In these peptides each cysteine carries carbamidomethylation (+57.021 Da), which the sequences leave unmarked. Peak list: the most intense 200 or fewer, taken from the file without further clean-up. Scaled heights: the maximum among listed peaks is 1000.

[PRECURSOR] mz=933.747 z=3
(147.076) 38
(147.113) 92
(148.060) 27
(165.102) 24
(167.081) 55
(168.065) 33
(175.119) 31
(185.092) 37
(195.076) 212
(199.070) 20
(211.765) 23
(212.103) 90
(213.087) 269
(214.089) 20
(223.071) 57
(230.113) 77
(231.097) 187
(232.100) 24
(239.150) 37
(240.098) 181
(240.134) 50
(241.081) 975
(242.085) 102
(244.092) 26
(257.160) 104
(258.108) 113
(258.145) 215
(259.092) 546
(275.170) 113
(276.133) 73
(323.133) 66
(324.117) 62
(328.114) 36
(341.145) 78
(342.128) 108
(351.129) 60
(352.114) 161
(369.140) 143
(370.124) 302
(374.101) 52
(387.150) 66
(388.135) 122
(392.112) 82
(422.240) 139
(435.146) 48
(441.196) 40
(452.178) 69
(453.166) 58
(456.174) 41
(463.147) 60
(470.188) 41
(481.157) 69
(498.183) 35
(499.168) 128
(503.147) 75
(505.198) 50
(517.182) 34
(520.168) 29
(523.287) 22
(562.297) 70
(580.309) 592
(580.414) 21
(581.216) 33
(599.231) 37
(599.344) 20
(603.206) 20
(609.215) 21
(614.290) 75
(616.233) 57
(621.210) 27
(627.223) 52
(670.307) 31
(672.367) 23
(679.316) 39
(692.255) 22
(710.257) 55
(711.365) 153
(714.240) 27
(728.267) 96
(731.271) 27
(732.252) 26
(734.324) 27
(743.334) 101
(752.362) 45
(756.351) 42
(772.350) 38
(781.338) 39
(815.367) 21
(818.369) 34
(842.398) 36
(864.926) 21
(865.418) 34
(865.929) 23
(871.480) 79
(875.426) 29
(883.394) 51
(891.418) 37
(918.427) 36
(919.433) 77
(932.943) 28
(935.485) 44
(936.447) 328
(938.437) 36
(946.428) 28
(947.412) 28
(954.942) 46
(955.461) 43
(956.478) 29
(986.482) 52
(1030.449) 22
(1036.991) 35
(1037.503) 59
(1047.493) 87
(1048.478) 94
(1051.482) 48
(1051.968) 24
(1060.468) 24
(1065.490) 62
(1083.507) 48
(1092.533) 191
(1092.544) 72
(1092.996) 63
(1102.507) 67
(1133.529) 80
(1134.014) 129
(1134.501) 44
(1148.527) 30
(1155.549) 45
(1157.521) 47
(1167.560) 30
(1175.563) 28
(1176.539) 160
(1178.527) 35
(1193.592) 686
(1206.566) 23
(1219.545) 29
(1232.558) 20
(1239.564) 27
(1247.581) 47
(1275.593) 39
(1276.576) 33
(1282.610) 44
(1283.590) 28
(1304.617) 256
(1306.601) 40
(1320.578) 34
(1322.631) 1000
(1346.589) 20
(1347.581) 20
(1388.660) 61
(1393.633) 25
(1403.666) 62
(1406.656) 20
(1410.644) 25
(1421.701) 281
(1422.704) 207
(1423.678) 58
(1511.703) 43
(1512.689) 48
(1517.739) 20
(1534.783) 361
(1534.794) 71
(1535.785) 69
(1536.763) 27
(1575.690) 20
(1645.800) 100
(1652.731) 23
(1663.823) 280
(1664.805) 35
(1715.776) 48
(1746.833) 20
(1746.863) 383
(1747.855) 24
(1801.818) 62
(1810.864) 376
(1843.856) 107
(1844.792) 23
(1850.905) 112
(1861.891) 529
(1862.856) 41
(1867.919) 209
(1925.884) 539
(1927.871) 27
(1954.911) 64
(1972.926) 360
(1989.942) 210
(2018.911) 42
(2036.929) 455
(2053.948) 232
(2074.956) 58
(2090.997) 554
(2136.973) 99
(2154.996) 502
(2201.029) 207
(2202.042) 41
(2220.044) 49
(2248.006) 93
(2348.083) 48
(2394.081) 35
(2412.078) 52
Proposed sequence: EEEEQTQDM(ox)ELVETRPSGDGTFQK (99%)
Matched intensity: 62% | Backbone bonds with an ion: 20 of 23 | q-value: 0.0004 | Precursor neutral mass: 2798.219 Da
Peak annotations:
147.113,y1
167.081,PS-H2O internal
185.092,PS internal
212.103,QT-H2O internal
230.113,QT internal
231.097,a2
232.100,a2 iso1
240.098,EQ-H2O internal
241.081,b2-H2O
242.085,b2-H2O iso1
244.092,QD internal
257.160,y2-H2O
258.108,EQ internal
258.145,y2-NH3
259.092,b2
275.170,y2
276.133,FQ internal
369.140,EEQ-H2O internal
370.124,b3-H2O
374.101,DM(ox)E-H2O internal
387.150,EEQ internal
388.135,b3
392.112,DM(ox)E internal
422.240,y3
499.168,b4-H2O
505.198,DM(ox)EL internal
517.182,b4
520.168,QDM(ox)E internal
523.287,y4
562.297,y5-H2O
580.309,y5
627.223,b5-H2O
728.267,b6-H2O
752.362,y7
918.427,y9-H2O
936.447,y9
954.942,y17-NH3++
1092.544,y10
1193.592,y11
1304.617,y12-H2O
1322.631,y12
1421.701,y13
1422.704,y13 iso1
1534.783,y14
1535.785,y14 iso1
1663.823,y15
1746.863,y16-CH4SO
1747.855,y16-CH4SO iso1
1810.864,y16
1861.891,y17-CH4SO
1925.884,y17
1989.942,y18-CH4SO
2036.929,y18-NH3
2053.948,y18
2090.997,y19-CH4SO
2136.973,y19-H2O
2154.996,y19
2348.083,y21-CH4SO
2394.081,y21-H2O
2412.078,y21

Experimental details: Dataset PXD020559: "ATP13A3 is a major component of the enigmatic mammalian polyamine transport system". The sample derives from Cricetulus griseus. The study asks why mutant Chinese hamster ovary cells (CHO-MG) take up less polyamine and resist the polyamine synthesis inhibitor MGBG. Label-free membrane proteomics compared four biological replicates each of wild-type CHO and CHO-MG cells, alongside genome sequencing and knockdown or complementation of ATP13A3. The sample was digested using trypsin. Instrument = Q Exactive HF. Multiply charged fragments may be listed at their singly charged m/z, since the data were charge-deconvoluted.